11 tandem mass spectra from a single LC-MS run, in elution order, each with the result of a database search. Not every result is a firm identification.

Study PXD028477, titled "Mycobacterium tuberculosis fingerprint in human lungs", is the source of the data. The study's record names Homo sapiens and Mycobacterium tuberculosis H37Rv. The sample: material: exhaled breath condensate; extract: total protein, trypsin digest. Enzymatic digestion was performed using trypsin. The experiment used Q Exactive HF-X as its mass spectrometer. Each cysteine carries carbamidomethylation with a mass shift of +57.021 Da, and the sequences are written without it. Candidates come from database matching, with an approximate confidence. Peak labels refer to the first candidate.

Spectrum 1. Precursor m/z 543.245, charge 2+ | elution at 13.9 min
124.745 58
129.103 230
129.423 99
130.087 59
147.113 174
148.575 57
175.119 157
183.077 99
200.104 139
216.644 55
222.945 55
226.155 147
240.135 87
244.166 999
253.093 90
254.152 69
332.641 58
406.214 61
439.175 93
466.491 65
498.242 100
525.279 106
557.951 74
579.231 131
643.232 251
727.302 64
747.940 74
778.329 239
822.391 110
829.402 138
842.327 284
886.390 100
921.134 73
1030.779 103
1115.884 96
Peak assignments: 147.113 y1 +K; 244.166 y2 +P; 886.390 y7; 200.104 b2 +AQ; 727.302 b6; 842.327 b7 +D; 129.103 y1-H2O; 130.087 y1-NH3; 226.155 y2-H2O; 822.391 y7-CH4SO; 183.077 b2-NH3; 778.329 b7-CH4SO; 253.093 int HD; 439.175 int WHD
Putative peptide: AQGM(+15.99)WHDPK (very high)

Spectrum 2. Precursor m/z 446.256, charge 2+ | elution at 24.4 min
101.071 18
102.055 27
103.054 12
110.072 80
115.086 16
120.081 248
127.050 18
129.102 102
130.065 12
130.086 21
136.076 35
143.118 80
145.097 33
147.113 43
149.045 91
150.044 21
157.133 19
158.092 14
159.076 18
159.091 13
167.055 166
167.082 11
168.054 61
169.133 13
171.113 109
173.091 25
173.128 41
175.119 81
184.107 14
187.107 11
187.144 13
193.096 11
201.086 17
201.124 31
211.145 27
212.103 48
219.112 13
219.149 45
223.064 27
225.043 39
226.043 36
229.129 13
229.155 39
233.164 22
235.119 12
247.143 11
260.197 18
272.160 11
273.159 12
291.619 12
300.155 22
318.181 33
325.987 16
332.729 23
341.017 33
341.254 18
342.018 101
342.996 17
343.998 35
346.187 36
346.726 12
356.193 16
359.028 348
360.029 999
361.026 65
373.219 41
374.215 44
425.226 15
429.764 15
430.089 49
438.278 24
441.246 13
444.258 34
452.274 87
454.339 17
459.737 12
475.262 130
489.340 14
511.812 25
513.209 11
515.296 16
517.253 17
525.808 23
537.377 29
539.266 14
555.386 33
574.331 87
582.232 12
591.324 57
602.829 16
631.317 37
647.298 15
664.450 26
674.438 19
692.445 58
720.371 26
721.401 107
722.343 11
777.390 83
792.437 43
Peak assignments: 175.119 y1 +R; 374.215 y4 +GAA; 475.262 y5 +T; 574.331 y6 +V; 721.401 y7 +F; 792.437 y8 +A; 171.113 b2 +VA; 318.181 b3 +F; 158.092 y1-NH3; 229.129 y2-NH3; 143.118 a2; 120.081 imm. F
Putative peptide: VAFVTGAAR (very high)

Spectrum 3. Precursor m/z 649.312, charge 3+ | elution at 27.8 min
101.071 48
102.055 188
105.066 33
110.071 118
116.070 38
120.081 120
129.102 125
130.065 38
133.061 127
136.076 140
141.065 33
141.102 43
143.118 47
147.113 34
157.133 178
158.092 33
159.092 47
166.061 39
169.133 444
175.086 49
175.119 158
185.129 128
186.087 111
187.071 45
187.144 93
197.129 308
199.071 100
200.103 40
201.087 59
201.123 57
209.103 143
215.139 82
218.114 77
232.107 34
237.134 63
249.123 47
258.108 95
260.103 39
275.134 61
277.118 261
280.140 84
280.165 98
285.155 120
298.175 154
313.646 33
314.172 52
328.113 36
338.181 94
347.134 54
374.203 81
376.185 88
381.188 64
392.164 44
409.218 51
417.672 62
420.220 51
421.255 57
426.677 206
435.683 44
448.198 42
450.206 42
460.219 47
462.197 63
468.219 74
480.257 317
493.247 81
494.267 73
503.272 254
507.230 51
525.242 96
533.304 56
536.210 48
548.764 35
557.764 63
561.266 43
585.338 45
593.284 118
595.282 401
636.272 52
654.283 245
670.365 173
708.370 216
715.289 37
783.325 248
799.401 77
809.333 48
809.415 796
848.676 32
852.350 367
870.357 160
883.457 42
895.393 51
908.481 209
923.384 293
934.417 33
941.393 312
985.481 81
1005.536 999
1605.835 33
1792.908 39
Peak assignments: 175.119 y1 +R; 338.181 y2 +Y; 409.218 y3 +A; 480.257 y4 +A; 595.282 y5 +D; 708.370 y6 +I; 809.415 y7 +T; 908.481 y8 +V; 1005.536 y9 +P; 503.272 y9^2; 209.103 b2 +AH; 280.140 b3 +A; 381.188 b4 +T; 468.219 b5 +S; 525.242 b6 +G; 654.283 b7 +E; 783.325 b8 +E; 392.164 b8^2; 870.357 b9 +S; 435.683 b9^2; 941.393 b10 +A; 158.092 y1-NH3; 494.267 y9-H2O^2; 450.206 b5-H2O; 507.230 b6-H2O; 636.272 b7-H2O; 852.350 b9-H2O; 426.677 b9-H2O^2; 923.384 b10-H2O; 462.197 b10-H2O^2; 169.133 int PV-CO; 187.071 int GE; 187.144 int TI-CO; 197.129 int PV; 201.123 int VT; 215.139 int TI; 258.108 int DAA; 280.165 int PVT-H2O; 298.175 int PVT; 102.055 imm. E; 110.071 imm. H; 136.076 imm. Y
Putative peptide: AHATSGEESAPVTIDAAYR (very high)

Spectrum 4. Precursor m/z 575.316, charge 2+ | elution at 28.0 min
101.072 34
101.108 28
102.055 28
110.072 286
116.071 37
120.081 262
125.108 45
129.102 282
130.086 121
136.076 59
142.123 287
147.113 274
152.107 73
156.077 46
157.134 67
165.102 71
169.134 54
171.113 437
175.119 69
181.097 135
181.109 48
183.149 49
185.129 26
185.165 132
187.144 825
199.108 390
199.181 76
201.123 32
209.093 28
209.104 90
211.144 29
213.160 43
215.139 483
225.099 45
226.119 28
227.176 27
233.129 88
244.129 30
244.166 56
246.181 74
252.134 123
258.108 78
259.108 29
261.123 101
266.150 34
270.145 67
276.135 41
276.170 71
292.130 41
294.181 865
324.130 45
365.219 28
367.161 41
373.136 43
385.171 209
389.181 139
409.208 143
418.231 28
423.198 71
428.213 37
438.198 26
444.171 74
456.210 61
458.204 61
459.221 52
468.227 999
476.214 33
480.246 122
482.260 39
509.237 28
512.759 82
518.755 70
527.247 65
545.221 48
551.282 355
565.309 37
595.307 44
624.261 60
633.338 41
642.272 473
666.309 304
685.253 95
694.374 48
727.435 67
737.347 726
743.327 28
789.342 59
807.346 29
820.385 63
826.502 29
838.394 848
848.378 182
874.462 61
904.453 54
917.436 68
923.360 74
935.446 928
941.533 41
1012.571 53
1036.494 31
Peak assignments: 147.113 y1 +K; 246.181 y2 +V; 418.231 y4 +GD; 727.435 y7 +PIV; 826.502 y8 +V; 941.533 y9 +D; 1012.571 y10 +A; 209.104 b2 +HA; 324.130 b3 +D; 423.198 b4 +V; 633.338 b6 +PI; 904.453 b9 +VGD; 129.102 y1-H2O; 130.086 y1-NH3; 181.109 a2; 101.108 imm. K; 110.072 imm. H
Putative peptide: HADVPIVGDVK (high)
Probable co-eluting peptide: ITPTADAADFK (2+, m/z 575.29): 215.139 b2; 294.181 y2; 409.208 y3; 480.246 y4; 551.282 y5; 666.309 y6; 737.347 y7; 838.394 y8; 935.446 y9; 1036.494 y10

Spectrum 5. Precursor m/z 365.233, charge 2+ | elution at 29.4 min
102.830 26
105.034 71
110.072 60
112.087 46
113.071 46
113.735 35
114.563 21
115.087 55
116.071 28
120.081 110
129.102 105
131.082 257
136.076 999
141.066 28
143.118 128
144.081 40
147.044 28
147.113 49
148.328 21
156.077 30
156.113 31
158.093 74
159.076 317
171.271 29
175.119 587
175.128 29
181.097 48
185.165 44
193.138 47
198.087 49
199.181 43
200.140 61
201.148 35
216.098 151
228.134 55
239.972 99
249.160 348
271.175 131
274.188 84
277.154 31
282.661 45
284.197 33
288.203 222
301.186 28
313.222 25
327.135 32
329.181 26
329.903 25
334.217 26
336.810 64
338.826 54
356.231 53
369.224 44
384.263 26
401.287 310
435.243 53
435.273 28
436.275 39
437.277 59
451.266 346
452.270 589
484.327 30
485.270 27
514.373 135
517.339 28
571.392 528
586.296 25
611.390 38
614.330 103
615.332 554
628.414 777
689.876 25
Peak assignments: 175.119 y1 +R; 288.203 y2 +L; 401.287 y3 +L; 514.373 y4 +L; 571.392 y5 +G; 628.414 y6 +G; 159.076 b2 +TG; 216.098 b3 +G; 329.181 b4 +L; 158.093 y1-NH3; 271.175 y2-NH3; 384.263 y3-NH3; 611.390 y6-NH3; 141.066 b2-H2O; 198.087 b3-H2O; 131.082 a2; 301.186 a4; 356.231 parent-H2O^2; 228.134 int GGL; 284.197 int GLL; 112.087 imm. R-NH3
Putative peptide: TGGLLLR (low); else TGGILLR (low)

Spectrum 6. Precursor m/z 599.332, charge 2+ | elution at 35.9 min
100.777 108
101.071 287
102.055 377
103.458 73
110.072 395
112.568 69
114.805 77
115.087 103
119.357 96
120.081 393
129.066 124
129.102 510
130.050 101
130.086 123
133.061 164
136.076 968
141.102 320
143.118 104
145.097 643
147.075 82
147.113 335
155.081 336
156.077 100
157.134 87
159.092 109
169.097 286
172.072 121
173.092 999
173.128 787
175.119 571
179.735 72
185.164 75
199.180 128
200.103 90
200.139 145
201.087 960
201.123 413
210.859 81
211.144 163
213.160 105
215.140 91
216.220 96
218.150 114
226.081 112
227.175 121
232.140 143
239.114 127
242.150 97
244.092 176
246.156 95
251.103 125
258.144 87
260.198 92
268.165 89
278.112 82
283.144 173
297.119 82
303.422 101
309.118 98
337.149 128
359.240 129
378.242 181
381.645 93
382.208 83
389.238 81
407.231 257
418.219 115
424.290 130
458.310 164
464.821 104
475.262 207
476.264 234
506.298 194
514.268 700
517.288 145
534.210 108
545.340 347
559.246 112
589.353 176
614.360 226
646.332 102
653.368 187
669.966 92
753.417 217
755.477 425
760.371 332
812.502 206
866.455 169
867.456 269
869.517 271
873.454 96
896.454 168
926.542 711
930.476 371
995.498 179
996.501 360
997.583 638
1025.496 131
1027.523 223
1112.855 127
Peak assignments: 175.119 y1 +R; 246.156 y2 +A; 359.240 y3 +I; 458.310 y4 +V; 545.340 y5 +S; 755.477 y7 +PI; 378.242 y7^2; 812.502 y8 +G; 869.517 y9 +G; 926.542 y10 +G; 997.583 y11 +A; 201.087 b2 +AE; 173.092 a2; 268.165 int GPI; 102.055 imm. E
Putative peptide: AEAGGGPISVIAR (very high)
Probable co-eluting peptide: GNPGLNEVGWR (2+, m/z 599.80): 172.072 b2; 418.219 y3; 517.288 y4; 646.332 y5; 760.371 y6; 873.454 y7; 930.476 y8

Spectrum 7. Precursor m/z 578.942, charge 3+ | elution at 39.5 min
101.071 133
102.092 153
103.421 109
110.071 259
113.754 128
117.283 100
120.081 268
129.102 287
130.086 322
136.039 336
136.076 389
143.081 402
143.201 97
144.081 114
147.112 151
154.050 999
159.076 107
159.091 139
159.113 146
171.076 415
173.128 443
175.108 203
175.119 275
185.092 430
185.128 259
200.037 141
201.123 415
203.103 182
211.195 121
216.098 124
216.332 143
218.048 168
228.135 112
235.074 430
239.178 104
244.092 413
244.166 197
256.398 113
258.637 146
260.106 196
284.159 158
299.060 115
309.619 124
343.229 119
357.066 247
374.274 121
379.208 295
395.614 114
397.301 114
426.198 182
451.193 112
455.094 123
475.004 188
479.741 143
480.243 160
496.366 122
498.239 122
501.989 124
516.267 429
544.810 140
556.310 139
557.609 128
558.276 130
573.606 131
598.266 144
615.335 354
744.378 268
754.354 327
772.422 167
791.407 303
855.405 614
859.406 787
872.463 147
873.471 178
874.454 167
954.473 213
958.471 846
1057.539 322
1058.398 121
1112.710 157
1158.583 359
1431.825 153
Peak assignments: 175.119 y1 +R; 379.208 y3 +GF; 516.267 y4 +H; 258.637 y4^2; 615.335 y5 +V; 744.378 y6 +E; 859.406 y7 +D; 958.471 y8 +V; 479.741 y8^2; 1057.539 y9 +V; 1158.583 y10 +T; 235.074 b2 +SM(+15.99); 171.076 b2-CH4SO; 557.609 parent-CH4SO^3; 244.092 int GDA; 110.071 imm. H; 120.081 imm. F; 480.243 y8^2+i
Putative peptide: SM(+15.99)GDAVTVVDEVHGFR (very high)

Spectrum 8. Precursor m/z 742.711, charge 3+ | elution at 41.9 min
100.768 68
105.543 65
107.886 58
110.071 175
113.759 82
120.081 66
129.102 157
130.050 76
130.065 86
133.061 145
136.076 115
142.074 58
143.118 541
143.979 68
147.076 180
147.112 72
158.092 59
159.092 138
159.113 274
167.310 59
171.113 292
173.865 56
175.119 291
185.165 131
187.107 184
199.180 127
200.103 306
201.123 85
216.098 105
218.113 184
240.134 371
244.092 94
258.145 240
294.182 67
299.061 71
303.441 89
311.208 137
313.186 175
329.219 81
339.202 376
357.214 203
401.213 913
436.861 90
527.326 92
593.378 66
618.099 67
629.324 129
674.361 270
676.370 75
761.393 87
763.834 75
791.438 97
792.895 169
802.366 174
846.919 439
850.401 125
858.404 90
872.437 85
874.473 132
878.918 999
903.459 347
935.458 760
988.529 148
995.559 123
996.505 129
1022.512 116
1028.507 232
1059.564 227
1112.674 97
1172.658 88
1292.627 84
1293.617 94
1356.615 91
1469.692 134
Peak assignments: 175.119 y1 +R; 401.213 y3 +PE; 802.366 y7; 792.895 y14^2; 850.401 y15^2 +D; 878.918 y16^2 +G; 935.458 y17^2 +L; 1028.507 y19^2 +SV; 171.113 b2 +GI; 258.145 b3 +S; 357.214 b4 +V; 527.326 b6 +LG; 158.092 y1-NH3; 846.919 y16-CH4SO^2; 903.459 y17-CH4SO^2; 996.505 y19-CH4SO^2; 240.134 b3-H2O; 339.202 b4-H2O; 143.118 a2; 329.219 a4; 159.113 int SV-CO; 187.107 int SV; 201.123 int IS; 216.098 int TN
Putative peptide: GISVLGDRPPM(+15.99)VSVTNADPER (high)

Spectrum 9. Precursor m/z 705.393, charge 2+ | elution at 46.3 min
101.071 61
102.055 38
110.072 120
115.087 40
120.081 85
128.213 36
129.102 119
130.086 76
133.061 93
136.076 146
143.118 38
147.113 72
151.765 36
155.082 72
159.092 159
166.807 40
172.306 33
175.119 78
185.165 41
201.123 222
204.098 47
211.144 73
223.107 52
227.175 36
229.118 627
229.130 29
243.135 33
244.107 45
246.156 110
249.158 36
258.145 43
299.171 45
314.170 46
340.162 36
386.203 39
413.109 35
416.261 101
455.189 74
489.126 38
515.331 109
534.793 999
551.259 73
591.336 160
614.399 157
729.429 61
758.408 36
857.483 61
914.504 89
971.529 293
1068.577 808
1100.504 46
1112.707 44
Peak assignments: 175.119 y1 +R; 246.156 y2 +A; 416.261 y4 +GI; 515.331 y5 +V; 614.399 y6 +V; 729.429 y7 +D; 857.483 y8 +Q; 914.504 y9 +G; 971.529 y10 +G; 1068.577 y11 +P; 534.793 y11^2; 591.336 y12^2 +L; 229.118 b2 +VE; 229.130 y2-NH3; 201.123 a2; 155.082 int PG; 211.144 int LP; 243.135 int EL; 314.170 int DVV; 340.162 int PGGQ; 455.189 int PGGQD; 101.071 imm. Q; 102.055 imm. E
Putative peptide: VELPGGQDVVGIAR (very high)

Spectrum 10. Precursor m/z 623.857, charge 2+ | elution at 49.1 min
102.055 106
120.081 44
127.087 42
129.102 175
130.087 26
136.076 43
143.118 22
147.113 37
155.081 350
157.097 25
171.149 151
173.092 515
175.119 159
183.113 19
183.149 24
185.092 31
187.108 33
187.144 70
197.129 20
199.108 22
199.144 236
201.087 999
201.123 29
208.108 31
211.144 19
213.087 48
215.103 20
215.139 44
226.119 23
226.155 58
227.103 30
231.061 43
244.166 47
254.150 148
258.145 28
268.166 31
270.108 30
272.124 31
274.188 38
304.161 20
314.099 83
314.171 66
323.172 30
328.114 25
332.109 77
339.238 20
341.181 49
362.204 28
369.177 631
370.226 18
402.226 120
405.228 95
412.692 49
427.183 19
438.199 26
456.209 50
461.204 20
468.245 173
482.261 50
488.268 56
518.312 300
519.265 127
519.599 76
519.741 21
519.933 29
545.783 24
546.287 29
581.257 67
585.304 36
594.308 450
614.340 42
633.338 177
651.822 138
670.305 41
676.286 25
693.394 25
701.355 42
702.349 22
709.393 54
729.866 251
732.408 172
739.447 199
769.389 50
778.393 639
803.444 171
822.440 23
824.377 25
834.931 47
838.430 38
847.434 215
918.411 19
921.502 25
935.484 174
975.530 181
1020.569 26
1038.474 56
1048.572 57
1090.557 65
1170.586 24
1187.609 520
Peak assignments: 147.113 y1 +K; 362.204 y3 +QS; 709.393 y6 +SFI; 838.430 y7 +E; 935.484 y8 +P; 468.245 y8^2; 1048.572 y9 +L; 199.144 b2 +VV; 129.102 y1-H2O; 130.087 y1-NH3; 171.149 a2; 102.055 imm. E; 120.081 imm. F
Putative peptide: VVLPESFIQSK (high)
Probable co-eluting peptide: AELPGVDPDKDVDIMVR (3+, m/z 623.65): 175.119 y1; 201.087 b2; 274.188 y2; 314.171 b3; 405.228 y3; 518.312 y4; 633.338 y5; 732.408 y6; 847.434 y7; 975.530 y8; 1090.557 y9; 1187.609 y10

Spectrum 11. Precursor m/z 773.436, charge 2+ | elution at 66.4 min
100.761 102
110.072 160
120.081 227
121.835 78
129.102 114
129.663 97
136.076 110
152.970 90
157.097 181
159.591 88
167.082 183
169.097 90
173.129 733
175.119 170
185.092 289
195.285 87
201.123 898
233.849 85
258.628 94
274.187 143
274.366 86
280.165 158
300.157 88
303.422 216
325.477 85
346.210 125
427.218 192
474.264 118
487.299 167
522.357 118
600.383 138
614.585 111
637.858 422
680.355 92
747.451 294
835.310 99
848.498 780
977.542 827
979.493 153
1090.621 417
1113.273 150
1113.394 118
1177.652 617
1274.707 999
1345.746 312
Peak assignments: 175.119 y1 +R; 274.187 y2 +V; 487.299 y4 +NV; 600.383 y5 +L; 747.451 y6 +F; 848.498 y7 +T; 977.542 y8 +E; 1090.621 y9 +L; 1177.652 y10 +S; 1274.707 y11 +P; 637.858 y11^2; 1345.746 y12 +A; 201.123 b2 +TV; 680.355 b7-H2O; 173.129 a2; 157.097 int PS-CO; 167.082 int PS-H2O; 169.097 int AP; 185.092 int PS; 427.218 int PSLE; 120.081 imm. F
Putative peptide: TVAPSLETFLNVVR (very high)